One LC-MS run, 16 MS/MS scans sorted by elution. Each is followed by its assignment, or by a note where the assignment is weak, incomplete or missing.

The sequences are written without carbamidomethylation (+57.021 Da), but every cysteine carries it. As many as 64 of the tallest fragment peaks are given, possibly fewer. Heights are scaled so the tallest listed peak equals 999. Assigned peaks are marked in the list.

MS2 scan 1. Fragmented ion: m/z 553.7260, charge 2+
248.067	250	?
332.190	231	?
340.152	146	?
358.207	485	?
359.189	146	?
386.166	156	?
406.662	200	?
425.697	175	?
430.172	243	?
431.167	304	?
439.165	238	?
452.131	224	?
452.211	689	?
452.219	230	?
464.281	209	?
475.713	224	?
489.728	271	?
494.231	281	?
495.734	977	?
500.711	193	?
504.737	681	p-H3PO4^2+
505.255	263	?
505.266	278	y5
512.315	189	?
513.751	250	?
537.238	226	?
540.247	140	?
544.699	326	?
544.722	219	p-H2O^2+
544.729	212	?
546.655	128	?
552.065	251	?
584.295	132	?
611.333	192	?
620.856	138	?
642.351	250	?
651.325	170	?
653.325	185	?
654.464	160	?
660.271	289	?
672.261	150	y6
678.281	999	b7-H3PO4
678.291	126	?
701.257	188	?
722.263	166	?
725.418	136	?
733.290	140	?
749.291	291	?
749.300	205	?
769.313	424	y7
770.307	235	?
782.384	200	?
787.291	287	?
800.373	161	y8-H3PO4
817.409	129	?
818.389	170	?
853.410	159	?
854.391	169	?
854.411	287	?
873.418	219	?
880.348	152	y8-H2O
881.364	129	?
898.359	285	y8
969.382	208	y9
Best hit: HAEPS[Phospho]SSPSK
Conf.: 35%
Other contenders: HAEPSSS[Phospho]PSK, 30%; HAEPSSSPS[Phospho]K, 15%; HAEPSS[Phospho]SPSK, 10%
Positional isomers that this scan does not fully resolve.

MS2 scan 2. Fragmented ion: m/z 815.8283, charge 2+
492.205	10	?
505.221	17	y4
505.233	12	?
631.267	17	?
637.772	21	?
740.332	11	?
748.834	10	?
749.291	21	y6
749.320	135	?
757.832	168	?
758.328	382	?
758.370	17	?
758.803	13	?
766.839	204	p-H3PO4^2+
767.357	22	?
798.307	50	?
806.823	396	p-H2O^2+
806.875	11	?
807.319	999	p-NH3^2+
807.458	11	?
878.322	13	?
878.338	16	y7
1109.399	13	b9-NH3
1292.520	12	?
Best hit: QIS[Phospho]SEKEEDDNEK
Conf.: 45%
Other contenders: QISS[Phospho]EKEEDDNEK, 45%
Positional isomers that this scan does not fully resolve.

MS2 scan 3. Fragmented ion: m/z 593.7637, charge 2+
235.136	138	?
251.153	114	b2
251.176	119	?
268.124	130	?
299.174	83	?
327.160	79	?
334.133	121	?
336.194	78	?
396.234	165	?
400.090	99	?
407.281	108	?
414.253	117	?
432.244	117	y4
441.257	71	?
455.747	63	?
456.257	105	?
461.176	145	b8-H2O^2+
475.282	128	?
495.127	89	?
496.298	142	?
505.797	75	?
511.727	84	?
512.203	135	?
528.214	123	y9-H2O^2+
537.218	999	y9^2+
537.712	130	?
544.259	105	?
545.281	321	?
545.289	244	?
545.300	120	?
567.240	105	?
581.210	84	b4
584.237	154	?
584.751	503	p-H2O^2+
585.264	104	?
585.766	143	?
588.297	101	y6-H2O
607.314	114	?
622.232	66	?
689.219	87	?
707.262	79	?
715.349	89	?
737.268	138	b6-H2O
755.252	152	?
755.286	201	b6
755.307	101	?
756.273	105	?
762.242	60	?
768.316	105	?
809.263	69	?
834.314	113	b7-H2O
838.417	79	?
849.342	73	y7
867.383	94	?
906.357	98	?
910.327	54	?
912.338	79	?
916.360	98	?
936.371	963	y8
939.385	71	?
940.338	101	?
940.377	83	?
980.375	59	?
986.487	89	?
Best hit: LHSY[Phospho]SSPSTK
Conf.: 98%
Share of listed intensity explained: 40%
Bond coverage: 5 of 9
Residues whose order the peaks leave open: P7-K10

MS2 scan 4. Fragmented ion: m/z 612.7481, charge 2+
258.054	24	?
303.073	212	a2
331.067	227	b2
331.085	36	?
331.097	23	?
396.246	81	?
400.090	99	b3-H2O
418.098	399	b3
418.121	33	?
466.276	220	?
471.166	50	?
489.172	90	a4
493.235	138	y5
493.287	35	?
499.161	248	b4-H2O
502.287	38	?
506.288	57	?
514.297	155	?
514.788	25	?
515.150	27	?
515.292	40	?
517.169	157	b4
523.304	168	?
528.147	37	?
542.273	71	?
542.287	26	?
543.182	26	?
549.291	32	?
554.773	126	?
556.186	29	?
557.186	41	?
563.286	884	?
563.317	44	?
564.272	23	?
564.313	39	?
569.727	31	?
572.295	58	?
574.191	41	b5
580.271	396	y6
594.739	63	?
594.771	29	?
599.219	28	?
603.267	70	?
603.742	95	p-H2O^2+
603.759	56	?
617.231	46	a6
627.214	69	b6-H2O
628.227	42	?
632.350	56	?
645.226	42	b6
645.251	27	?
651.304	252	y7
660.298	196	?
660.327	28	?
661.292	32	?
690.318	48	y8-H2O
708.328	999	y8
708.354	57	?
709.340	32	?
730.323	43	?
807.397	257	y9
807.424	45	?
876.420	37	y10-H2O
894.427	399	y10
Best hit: SY[Phospho]SVGASGSSSR
Conf.: 99%
Share of listed intensity explained: 56%
Bond coverage: 6 of 11
Residues whose order the peaks leave open: S1-Y2, G8-R12

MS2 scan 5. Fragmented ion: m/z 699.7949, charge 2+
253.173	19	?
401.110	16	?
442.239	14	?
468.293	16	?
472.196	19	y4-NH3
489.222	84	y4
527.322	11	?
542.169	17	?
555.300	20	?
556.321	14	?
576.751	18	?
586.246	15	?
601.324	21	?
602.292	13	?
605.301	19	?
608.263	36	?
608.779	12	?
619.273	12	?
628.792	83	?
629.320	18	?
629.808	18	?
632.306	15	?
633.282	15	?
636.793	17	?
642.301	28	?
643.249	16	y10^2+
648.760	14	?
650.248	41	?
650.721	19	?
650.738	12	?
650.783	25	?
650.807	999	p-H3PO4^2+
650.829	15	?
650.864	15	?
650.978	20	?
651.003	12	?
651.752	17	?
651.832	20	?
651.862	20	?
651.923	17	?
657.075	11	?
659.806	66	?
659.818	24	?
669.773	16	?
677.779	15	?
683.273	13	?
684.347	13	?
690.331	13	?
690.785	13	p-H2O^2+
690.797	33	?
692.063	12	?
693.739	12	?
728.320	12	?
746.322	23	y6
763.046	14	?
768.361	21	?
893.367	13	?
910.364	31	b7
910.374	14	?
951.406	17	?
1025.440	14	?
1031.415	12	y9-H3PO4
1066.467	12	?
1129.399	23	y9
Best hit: IRDTS[Phospho]QEPCGR
Conf.: 65%
Other contenders: IRDT[Phospho]SQEPCGR, 25%
Positional isomers that this scan does not fully resolve.

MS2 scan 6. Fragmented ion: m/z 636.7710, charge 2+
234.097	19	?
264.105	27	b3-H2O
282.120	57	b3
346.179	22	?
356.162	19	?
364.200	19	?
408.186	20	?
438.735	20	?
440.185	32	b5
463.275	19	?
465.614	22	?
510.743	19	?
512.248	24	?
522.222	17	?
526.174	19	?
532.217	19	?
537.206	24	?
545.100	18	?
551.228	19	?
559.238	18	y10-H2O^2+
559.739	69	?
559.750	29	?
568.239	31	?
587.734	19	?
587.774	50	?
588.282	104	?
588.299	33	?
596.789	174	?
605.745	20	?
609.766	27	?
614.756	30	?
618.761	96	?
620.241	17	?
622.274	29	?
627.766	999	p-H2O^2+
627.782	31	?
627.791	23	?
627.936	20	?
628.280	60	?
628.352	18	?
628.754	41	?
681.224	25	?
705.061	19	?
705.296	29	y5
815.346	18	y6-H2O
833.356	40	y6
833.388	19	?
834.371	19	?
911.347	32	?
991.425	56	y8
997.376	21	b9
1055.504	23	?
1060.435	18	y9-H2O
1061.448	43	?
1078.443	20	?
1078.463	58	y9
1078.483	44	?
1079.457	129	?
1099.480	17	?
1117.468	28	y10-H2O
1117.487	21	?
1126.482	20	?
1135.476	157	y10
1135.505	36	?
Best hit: HGSGTQY[Phospho]VSTR
Conf.: 99%
Share of listed intensity explained: 48%
Bond coverage: 6 of 10
Residues whose order the peaks leave open: G4-T5, Y7-S9, T10-R11

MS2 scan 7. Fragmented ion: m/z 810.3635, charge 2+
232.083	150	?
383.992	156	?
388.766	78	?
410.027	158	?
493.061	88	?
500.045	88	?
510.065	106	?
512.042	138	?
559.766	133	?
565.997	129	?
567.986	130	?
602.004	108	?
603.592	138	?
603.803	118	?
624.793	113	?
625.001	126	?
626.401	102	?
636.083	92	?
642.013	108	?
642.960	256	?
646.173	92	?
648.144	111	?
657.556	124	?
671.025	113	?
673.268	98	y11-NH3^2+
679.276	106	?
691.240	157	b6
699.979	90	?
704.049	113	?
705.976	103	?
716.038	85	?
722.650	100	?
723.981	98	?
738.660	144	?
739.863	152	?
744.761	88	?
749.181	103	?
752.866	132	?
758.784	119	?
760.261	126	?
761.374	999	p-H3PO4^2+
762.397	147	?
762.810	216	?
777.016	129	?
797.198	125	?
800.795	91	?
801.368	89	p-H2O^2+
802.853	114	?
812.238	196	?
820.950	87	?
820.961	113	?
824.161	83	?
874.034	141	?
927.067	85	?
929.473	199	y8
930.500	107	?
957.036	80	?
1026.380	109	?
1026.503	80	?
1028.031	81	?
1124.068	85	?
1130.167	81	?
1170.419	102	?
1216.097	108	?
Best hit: LSGEHS[Phospho]ESSTPRPR
Conf.: 30%
Other contenders: LSGEHSESST[Phospho]PRPR, 10%; LS[Phospho]GEHSESSTPRPR, 10%; LSGEHSESS[Phospho]TPRPR, 5%; something else, 45%
Positional isomers that this scan does not fully resolve.

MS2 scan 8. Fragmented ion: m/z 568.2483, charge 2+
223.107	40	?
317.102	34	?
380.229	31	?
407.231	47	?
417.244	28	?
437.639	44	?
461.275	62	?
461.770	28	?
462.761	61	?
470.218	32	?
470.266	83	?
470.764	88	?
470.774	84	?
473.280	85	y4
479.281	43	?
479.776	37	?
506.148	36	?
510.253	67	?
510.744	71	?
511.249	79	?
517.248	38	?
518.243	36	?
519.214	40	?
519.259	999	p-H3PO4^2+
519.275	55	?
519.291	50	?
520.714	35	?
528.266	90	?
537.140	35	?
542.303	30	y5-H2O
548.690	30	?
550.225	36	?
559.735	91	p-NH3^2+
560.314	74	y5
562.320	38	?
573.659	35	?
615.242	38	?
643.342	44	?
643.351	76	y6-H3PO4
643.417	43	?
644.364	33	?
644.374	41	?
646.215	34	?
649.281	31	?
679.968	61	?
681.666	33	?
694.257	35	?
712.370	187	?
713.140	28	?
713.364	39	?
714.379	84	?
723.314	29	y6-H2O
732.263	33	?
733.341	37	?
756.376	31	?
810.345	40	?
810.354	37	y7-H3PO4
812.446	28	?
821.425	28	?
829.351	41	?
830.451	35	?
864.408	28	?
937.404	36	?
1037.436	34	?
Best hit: KVS[Phospho]T[Phospho]SGQIR
Conf.: 85%
Other contenders: KVS[Phospho]TS[Phospho]GQIR, 15%
Positional isomers that this scan does not fully resolve.
Share of listed intensity explained: 35%
Bond coverage: 2 of 8
Residues whose order the peaks leave open: K1-T4, G6-R9

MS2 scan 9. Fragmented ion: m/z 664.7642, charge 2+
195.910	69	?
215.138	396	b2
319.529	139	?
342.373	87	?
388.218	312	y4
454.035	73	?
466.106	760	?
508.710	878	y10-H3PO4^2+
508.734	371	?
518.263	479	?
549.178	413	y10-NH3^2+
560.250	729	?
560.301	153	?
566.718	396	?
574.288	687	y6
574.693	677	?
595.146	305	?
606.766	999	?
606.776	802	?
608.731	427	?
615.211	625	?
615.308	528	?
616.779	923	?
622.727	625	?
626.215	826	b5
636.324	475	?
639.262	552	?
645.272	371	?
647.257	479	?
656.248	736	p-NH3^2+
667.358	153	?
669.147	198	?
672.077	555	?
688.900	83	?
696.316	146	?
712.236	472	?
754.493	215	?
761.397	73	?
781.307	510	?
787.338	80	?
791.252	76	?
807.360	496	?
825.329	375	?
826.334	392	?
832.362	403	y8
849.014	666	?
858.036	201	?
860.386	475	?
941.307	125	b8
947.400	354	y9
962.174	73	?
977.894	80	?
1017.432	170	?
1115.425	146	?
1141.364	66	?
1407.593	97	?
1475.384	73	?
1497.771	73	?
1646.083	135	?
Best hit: LTS[Phospho]DEEGEPSGK
Conf.: 95%
Share of listed intensity explained: 23%
Bond coverage: 6 of 11
Residues whose order the peaks leave open: L1-T2, G7-E8, P9-K12

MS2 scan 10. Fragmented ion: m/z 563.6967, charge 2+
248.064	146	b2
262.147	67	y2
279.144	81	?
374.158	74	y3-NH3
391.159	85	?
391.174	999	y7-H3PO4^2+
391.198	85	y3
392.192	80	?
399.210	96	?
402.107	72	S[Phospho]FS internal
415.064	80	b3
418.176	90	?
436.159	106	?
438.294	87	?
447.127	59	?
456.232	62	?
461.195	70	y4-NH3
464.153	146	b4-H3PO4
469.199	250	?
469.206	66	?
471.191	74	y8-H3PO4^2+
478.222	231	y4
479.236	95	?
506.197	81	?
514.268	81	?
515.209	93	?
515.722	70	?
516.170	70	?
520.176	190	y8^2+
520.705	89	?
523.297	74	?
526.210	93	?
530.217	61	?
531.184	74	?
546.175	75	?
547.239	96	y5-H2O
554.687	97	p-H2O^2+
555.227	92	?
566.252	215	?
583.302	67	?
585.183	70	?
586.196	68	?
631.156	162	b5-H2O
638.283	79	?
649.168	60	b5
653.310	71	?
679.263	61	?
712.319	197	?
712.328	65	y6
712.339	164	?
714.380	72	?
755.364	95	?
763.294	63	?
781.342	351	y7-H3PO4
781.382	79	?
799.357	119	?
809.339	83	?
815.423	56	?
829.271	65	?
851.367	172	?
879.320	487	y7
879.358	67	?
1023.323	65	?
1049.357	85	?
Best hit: SCS[Phospho]FSSESR
Conf.: 85%
Other contenders: SCSFS[Phospho]SESR, 10%
Positional isomers that this scan does not fully resolve.
Share of listed intensity explained: 46%
Bond coverage: 6 of 8
Residues whose order the peaks leave open: F4-S5, S8-R9

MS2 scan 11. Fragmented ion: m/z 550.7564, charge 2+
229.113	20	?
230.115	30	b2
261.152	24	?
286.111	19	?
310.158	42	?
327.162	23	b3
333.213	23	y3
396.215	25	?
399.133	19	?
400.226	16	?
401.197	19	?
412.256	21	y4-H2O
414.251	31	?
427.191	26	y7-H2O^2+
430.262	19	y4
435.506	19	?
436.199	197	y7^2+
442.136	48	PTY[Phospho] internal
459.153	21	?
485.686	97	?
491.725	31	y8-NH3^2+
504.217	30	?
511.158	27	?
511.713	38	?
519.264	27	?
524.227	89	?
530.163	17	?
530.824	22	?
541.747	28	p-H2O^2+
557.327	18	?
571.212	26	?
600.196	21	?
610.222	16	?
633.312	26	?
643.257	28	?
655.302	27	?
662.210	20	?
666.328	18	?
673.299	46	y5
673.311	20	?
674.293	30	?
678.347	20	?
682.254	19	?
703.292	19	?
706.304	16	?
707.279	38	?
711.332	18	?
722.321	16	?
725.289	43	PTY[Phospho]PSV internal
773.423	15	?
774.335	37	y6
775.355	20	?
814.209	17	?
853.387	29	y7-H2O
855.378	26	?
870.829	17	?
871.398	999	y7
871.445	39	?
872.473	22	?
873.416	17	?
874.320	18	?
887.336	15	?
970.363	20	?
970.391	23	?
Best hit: TQPTY[Phospho]PSVK
Conf.: 98%
Share of listed intensity explained: 56%
Bond coverage: 5 of 8
Residues whose order the peaks leave open: T1-Q2, S7-K9

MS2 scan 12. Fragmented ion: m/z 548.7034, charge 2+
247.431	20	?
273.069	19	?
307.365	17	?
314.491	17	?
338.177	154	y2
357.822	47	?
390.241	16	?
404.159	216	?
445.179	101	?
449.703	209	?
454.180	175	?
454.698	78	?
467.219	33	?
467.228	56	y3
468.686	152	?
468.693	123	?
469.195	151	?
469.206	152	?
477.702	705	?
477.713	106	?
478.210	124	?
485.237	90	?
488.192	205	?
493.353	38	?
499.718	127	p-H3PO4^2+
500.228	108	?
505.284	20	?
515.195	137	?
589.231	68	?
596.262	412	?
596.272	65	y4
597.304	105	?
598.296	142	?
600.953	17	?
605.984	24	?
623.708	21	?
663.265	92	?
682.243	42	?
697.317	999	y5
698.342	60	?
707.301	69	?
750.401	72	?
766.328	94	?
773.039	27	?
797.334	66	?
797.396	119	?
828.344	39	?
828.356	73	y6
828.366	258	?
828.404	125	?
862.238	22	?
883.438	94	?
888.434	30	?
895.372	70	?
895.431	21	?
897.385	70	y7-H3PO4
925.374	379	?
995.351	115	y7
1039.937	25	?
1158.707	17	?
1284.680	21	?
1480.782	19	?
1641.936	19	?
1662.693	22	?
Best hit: TS[Phospho]MTEEYR
Conf.: 90%
Other contenders: T[Phospho]SMTEEYR, 5%
Positional isomers that this scan does not fully resolve.
Share of listed intensity explained: 23%
Bond coverage: 6 of 7
Residues whose order the peaks leave open: Y7-R8

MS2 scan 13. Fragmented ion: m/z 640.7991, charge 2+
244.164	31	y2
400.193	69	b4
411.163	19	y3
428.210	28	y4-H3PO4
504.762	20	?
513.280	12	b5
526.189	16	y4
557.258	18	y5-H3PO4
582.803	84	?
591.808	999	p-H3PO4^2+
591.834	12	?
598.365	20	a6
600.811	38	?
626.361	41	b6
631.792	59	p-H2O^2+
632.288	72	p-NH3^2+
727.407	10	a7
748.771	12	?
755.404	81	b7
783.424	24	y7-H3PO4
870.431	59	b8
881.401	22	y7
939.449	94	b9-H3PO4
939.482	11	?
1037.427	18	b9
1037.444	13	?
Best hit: RAGDLLEDS[Phospho]PK
Conf.: 99%
Share of listed intensity explained: 90%
Bond coverage: 6 of 10
Residues whose order the peaks leave open: R1-D4, P10-K11

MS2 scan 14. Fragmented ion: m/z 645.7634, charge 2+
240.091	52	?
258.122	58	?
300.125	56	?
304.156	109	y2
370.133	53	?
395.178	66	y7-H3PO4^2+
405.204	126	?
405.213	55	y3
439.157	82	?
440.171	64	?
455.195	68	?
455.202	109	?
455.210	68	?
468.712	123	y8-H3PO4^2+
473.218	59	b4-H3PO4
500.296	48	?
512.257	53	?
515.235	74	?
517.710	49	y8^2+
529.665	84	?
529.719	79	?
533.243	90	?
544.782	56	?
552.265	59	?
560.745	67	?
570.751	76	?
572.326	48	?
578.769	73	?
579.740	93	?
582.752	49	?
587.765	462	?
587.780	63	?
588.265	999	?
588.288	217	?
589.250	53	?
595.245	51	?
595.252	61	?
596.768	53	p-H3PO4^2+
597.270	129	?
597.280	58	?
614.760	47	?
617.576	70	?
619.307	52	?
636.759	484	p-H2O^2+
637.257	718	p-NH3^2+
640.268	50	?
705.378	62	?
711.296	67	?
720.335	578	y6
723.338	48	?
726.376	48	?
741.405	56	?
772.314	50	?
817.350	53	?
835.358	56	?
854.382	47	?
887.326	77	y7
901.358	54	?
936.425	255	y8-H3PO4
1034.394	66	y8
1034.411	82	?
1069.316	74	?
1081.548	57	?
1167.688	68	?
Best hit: QQFS[Phospho]PSMTER
Conf.: 99%
Share of listed intensity explained: 36%
Bond coverage: 5 of 9
Residues whose order the peaks leave open: P5-M7, E9-R10

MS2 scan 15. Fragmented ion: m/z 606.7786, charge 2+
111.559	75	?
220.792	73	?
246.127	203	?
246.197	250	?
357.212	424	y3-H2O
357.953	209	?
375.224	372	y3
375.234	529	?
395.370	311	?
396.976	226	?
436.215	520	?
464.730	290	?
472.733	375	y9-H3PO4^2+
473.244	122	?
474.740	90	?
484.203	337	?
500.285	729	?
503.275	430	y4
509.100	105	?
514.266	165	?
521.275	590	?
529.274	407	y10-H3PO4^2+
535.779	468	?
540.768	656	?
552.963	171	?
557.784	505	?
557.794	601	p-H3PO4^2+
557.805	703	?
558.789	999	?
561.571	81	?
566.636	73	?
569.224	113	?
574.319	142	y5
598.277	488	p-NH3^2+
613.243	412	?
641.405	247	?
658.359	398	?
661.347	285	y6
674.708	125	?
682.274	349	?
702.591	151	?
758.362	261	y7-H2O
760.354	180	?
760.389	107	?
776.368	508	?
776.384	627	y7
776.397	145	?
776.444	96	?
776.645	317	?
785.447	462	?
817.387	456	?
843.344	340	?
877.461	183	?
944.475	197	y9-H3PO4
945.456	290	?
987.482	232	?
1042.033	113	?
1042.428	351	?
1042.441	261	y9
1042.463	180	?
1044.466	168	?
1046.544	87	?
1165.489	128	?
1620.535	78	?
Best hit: GLS[Phospho]VDSAQEVK
Conf.: 99%
Share of listed intensity explained: 25%
Bond coverage: 6 of 10
Residues whose order the peaks leave open: G1-L2, S3-V4, E9-K11

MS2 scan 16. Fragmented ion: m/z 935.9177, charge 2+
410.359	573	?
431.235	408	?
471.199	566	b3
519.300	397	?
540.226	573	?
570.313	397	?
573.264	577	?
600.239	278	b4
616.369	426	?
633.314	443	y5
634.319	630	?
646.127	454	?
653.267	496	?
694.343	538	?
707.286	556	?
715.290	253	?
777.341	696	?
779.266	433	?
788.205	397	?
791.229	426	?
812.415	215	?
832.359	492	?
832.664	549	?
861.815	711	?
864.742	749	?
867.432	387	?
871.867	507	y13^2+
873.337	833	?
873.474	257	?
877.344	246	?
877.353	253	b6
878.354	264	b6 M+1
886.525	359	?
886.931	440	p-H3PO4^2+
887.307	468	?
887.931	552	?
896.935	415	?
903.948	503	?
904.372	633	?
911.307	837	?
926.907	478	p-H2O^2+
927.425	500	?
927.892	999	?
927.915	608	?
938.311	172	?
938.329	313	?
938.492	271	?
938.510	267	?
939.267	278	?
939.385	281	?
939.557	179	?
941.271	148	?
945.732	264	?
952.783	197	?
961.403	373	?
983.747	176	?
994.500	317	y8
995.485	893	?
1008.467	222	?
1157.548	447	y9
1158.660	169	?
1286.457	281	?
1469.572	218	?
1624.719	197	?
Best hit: KVY[Phospho]ENYPTYDLTER
Conf.: 90%
Share of listed intensity explained: 15%
Bond coverage: 6 of 13
Residues whose order the peaks leave open: V2-Y3, P7-Y9, D10-R14

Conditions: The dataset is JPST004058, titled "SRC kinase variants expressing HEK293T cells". The sample was sourced from Homo sapiens. HEK293T cells expressing GFP-fused SRC kinase domain variants were compared with GFP-only control cells. Phosphopeptides were enriched and analysed by phosphoproteomics to study the effects of the variants. Experimental condition: strain: HEK293T; material: cell lysate; extract: TiO2 phosphopeptide enrichment. Digestion was done with trypsin.